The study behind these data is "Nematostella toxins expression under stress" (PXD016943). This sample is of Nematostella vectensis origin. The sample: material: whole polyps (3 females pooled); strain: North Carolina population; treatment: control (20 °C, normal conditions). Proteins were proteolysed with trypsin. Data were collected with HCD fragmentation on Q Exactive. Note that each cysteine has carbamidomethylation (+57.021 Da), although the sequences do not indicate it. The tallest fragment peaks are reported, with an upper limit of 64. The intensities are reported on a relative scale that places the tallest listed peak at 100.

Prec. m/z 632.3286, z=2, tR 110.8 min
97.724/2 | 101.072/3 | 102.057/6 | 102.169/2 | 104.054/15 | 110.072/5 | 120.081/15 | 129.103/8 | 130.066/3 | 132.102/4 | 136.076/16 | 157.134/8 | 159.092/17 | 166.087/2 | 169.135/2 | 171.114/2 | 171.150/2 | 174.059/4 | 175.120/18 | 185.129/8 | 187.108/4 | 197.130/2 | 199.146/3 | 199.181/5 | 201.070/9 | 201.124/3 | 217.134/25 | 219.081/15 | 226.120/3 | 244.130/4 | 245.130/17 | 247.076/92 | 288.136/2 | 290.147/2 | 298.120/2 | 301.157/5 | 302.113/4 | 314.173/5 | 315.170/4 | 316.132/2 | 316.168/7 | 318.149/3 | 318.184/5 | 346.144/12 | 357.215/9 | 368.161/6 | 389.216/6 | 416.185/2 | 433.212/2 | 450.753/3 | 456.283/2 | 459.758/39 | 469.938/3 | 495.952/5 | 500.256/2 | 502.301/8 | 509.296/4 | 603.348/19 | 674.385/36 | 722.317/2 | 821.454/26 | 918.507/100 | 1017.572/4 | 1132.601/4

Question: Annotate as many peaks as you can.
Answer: 104.05 is immonium M, 120.08 is immonium F, 169.14 is internal VP-CO, 175.12 is y1, 197.13 is internal VP, 217.13 is internal PF-CO, 219.08 is a2, 245.13 is internal PF, 247.08 is b2, 290.15 is y2, 316.17 is internal PFA, 318.15 is a3, 346.14 is b3, 389.22 is y3, 450.75 is y8-H2O++, 459.76 is y8++, 502.30 is y4, 509.30 is y9++, 603.35 is y5, 674.39 is y6, 821.45 is y7, 918.51 is y8, 1017.57 is y9, 1132.60 is y10

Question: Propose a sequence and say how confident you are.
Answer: MDVPFATIVDR (99%)